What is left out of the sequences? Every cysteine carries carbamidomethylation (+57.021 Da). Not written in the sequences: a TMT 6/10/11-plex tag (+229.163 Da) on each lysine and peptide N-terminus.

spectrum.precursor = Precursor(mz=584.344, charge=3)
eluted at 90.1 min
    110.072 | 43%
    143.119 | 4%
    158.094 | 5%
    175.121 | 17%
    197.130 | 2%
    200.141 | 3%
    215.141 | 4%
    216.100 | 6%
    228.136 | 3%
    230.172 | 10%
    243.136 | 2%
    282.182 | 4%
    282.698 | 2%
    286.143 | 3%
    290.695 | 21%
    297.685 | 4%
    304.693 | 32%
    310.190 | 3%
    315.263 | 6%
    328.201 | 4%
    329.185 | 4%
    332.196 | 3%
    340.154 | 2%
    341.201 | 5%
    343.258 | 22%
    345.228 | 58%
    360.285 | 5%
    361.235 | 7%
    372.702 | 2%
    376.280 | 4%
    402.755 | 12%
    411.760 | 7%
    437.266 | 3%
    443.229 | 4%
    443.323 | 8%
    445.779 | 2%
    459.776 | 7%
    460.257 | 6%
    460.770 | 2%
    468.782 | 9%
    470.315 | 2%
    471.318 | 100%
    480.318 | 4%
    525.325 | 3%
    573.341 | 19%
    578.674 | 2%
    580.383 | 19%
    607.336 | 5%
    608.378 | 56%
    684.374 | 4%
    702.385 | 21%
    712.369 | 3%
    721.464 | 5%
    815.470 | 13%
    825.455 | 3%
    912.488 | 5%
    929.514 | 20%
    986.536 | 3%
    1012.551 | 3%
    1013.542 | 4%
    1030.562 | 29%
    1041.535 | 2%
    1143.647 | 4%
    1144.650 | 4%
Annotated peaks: H immonium = 110.072, y1-17 = 158.094, y1 = 175.121, int. LT-18 = 197.130, int. NL-28 = 200.141, int. LT = 215.141, int. TN = 216.100, int. NL = 228.136, intact tag = 230.172, int. LE = 243.136, int. LDG = 286.143, b3^2 = 304.693, a1 = 315.263, y3-17 = 328.201, int. LTN = 329.185, b1 = 343.258, y3 = 345.228, b4^2 = 361.235, b5-18^2 = 402.755, b5^2 = 411.760, y4-17 = 443.229, a2 = 443.323, b6-18^2 = 459.776, y4 = 460.257, b6^2 = 468.782, b2 = 471.318, b7^2 = 525.325, y5 = 573.341, prec-17^3 = 578.674, a3 = 580.383, b3 = 608.378, y6-18 = 684.374, y6 = 702.385, b4 = 721.464, y7 = 815.470, y8-17 = 912.488, y8 = 929.514, y9-18 = 1012.551, y9-17 = 1013.542, y9 = 1030.562, y10 = 1143.647, y10 iso1 = 1144.650
Likeliest peptide: LQHLTNLELDGIR 0.99
Modifications: only the fixed ones
Chemical formula: C74[13C]4H132N21[15N]O23
Monoisotopic mass: 1749.9940 Da
Share of listed intensity explained: 87%
Backbone bonds with an ion: 11 of 12
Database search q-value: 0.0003
Protein match: DNA topoisomerase (ATP-hydrolyzing) (Dhaf_2677, B8FW91)
Organism: Desulfitobacterium hafniense
Neutral mass: 1750.010 Da
Residues the ladder does not order: G11-I12

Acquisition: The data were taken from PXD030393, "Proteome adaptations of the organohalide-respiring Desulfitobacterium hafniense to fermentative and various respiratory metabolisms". The biological material was derived from Desulfitobacterium hafniense DCB-2. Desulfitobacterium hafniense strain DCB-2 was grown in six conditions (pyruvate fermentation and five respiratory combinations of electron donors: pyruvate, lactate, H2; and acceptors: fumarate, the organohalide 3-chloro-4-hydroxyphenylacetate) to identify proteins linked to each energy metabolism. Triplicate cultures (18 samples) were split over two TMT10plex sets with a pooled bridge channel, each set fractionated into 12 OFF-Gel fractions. Sample conditions: strain: DCB-2; material: cells; extract: OFF-Gel peptide fraction; fraction: 05. Digestion enzyme: trypsin. The measurements used Orbitrap Fusion Lumos as the mass spectrometer and HCD for fragmentation.